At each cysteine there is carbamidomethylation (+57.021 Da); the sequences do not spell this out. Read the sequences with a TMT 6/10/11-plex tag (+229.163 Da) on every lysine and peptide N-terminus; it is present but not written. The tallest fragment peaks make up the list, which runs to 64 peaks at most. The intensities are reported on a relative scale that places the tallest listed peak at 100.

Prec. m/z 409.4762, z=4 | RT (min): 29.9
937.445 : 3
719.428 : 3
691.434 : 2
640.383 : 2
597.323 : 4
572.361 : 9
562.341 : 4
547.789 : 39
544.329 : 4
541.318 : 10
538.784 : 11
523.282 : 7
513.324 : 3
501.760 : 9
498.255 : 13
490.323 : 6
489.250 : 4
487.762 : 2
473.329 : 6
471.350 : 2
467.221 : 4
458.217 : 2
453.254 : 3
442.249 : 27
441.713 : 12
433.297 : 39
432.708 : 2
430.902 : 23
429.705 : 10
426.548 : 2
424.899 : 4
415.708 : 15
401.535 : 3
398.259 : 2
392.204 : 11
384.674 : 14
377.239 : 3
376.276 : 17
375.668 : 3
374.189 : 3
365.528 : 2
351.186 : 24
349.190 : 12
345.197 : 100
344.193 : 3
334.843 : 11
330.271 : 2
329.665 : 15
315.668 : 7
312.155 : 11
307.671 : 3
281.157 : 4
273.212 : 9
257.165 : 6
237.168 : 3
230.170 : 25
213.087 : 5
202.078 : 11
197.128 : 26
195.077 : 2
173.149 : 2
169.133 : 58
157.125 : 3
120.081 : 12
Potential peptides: {"DPVVIPNAEGK with a calcium ion in place of two protons (+37.947 Da) (unlocalised)": "90%"}
Peak identities:
mz,ion
376.28,y1
433.30,y2
441.71,y6^2+
498.26,y7^2+
547.79,y8^2+
597.32,y9^2+
345.20,b1
442.25,b2
541.32,b3
640.38,b4
384.67,y5-NH3^2+
432.71,y6-H2O^2+
489.25,y7-H2O^2+
538.78,y8-H2O^2+
513.32,a3
169.13,PV-CO internal
197.13,PV internal
230.17,cleaved tag

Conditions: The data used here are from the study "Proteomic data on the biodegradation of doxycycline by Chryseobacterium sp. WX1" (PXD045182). The sample originates from Chryseobacterium sp. P567. Recorded for this sample: strain: WX1; material: cells; time: 24 h; medium: doxycycline degradation medium. The proteins had been digested by trypsin. For these measurements the instrument was Orbitrap Exploris 480 and fragmentation was done by HCD.